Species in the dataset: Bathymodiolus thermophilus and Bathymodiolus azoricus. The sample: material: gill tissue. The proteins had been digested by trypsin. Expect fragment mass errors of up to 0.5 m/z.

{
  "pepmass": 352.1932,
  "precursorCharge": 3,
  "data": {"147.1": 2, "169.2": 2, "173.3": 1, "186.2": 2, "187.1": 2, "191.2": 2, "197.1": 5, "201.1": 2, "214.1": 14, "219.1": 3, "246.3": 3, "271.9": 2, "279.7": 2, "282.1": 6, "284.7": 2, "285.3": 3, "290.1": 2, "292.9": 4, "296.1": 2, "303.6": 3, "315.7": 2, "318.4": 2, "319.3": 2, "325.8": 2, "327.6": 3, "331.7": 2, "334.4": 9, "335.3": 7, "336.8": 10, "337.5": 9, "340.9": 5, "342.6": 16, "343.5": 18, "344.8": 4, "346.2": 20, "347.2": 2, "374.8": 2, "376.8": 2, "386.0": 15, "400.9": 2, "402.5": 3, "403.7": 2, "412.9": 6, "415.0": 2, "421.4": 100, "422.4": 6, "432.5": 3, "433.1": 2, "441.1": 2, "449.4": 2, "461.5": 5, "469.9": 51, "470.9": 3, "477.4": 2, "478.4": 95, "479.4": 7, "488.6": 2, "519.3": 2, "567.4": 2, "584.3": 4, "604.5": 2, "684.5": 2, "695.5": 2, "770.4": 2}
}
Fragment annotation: 147.1 y1; 246.3 y2; 584.3 y5; 292.9 y5²⁺; 342.6 y6²⁺; 386.0 y7²⁺; 421.4 y8²⁺; 478.4 y9²⁺; 214.1 b2; 285.3 b3; 336.8 b7²⁺; 197.1 b2-NH3; 186.2 a2; 346.2 parent-H2O³⁺
Best match: VNASVSNHVK [near certain, 99%]
Modifications: none | Chemical formula: C44H75N15O15 | Intensity explained: 58% | Backbone bonds with an ion: 8 of 9 | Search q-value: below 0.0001 | Measured neutral mass: 1053.558 Da | Residues whose order the peaks leave open: S6-N7